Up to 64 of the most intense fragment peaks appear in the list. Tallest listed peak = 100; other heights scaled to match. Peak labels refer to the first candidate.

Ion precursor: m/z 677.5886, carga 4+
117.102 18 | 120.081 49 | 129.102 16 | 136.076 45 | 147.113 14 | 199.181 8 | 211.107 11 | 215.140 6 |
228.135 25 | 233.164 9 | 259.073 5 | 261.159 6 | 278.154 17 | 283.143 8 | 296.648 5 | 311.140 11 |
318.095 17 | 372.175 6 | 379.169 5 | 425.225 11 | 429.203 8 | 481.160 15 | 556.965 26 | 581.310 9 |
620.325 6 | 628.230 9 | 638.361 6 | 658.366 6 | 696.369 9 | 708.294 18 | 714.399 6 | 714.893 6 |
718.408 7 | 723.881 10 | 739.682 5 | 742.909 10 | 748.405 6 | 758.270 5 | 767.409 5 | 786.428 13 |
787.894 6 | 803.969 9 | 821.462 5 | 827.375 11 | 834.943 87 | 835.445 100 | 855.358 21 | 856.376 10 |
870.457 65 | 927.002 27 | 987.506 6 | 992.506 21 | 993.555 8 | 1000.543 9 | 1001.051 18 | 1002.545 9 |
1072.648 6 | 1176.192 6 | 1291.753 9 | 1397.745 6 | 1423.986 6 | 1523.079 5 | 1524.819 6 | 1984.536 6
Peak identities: 835.445 [y15²⁺ 13C] | 834.943 [y15²⁺] | 870.457 [y16²⁺] | 120.081 [imm. F] | 136.076 [imm. Y] | 927.002 [y17²⁺] | 556.965 [y15³⁺] | 992.506 [y8] | 1001.051 [y18²⁺ 13C] | 278.154 [y2] | 129.102 [y1-H2O] | 147.113 [y1] | 786.428 [y14²⁺] | 425.225 [y3] | 311.140 [internal-YF] | 742.909 [y13²⁺] | 233.164 [internal-FI-CO] | 1000.543 [y18²⁺] | 283.143 [internal-YF-CO] | 261.159 [internal-FI] | 714.399 [y12²⁺]
Candidate: (-17.03)-QC(+57.02)C(+57.02)LYFIAPSGHGLKPLDIEFMK, 90%
Modified residues: cyclisation to pyroglutamate on the N-terminus, carbamidomethylation on C2 and carbamidomethylation on C3
Chemical formula: C124H187N29O33S3
Precursor mass error: +9.0 ppm
Bonds covered: 11 of 22
From protein: Septin-7 (SEPTIN7, Q16181)
Protein positions: 159-181
Order taken from the database: Q1-Y5, H12-K15, P16-E20

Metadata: Organism(s): Homo sapiens. Which fragmentation method? HCD.